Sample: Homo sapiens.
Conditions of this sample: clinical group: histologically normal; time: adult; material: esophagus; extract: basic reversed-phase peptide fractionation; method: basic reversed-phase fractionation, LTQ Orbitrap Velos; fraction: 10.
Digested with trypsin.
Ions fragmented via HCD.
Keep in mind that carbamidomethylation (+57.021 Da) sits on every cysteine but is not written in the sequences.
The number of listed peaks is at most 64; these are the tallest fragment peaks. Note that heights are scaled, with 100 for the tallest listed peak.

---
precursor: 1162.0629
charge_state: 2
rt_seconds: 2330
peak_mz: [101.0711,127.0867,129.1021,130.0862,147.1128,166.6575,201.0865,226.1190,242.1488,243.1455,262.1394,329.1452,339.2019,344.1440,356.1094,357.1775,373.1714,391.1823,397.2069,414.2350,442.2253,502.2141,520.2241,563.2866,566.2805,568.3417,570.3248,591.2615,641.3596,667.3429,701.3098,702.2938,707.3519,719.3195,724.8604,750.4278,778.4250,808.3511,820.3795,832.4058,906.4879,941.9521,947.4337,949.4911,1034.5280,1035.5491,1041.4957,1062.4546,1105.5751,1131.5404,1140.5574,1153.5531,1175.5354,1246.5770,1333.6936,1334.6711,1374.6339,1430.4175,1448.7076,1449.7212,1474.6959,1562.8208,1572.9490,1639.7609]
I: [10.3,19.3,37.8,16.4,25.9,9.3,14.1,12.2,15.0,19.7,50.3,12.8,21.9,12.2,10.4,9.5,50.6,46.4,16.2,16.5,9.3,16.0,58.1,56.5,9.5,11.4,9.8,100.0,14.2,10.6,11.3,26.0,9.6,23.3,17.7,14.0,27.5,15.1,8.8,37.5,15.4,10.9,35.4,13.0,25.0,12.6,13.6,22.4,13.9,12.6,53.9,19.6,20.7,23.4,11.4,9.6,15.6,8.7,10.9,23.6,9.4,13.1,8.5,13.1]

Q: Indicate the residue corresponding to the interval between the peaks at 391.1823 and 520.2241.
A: The interval measures 129.0418 and matches glutamate (E), residue mass 129.0426.

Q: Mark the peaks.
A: 147.1128 [y1], 262.1394 [y2], 391.1823 [y3], 520.2241 [y4], 591.2615 [y5], 719.3195 [y6], 832.4058 [y7], 947.4337 [y8], 1062.4546 [y9], 1175.5354 [y10], 1246.5770 [y11], 1374.6339 [y12], 1639.7609 [y14], 820.3795 [y14^2], 243.1455 [b2], 949.4911 [b8], 129.1021 [y1-H2O], 130.0862 [y1-NH3], 373.1714 [y3-H2O], 502.2141 [y4-H2O], 701.3098 [y6-H2O], 702.2938 [y6-NH3], 226.1190 [b2-NH3], 339.2019 [b3-NH3], 667.3429 [b6-NH3], 1131.5404 [b10-NH3], 566.2805 [b10-NH3^2], 1474.6959 [b13-NH3], 1153.5531 [parent-NH3^2], 201.0865 [int(EA)], 242.1488 [int(LQ)], 329.1452 [int(QEA)], 344.1440 [int(LDD)], 357.1775 [int(DLQ)], 101.0711 [imm(Q)]

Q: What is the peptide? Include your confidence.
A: (+43.01)-KALQEAHQQALDDLQAEEDK (prob. 99%)

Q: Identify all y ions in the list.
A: y1, y2, y3, y4, y5, y6, y7, y8, y9, y10, y11, y12 and y14.